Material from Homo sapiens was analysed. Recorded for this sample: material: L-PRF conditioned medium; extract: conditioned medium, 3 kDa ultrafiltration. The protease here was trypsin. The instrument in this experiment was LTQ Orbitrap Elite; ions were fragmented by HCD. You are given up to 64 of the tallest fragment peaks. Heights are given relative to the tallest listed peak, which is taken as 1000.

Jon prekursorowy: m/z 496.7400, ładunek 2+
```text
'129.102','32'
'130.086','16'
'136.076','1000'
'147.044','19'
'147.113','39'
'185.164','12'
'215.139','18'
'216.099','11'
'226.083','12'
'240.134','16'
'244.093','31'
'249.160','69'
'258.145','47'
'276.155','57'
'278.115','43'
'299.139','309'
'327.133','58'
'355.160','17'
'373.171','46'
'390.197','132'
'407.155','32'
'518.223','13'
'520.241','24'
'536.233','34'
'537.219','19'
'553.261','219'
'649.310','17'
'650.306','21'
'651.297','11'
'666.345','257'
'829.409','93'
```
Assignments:
129.102: y1-H2O+
130.086: y1-NH3+
136.076: imm Y
147.113: y1+
216.099: NE-CO internal
226.083: NE-H2O internal
244.093: NE internal
258.145: y2-H2O+
276.155: y2+
278.115: YN internal
299.139: a2+
327.133: b2+
373.171: y3-NH3+
390.197: y3+
407.155: YNE internal
520.241: IYNE internal
536.233: y4-NH3+
553.261: y4+
666.345: y5+
829.409: y6+
Assignment: YYIYNEK
Certainty: 99%
Chemical formula: C48H65N9O14; Calculated mass: 991.4651 Da; Precursor error: +0.4 ppm; Matched intensity: 92%; Backbone bonds with an ion: 6 of 6; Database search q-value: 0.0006; Source protein: Complement C3 (C3, P01024); Protein's organism: Homo sapiens; Termini: one end was not made by the enzyme; Order not shown by the fragments: none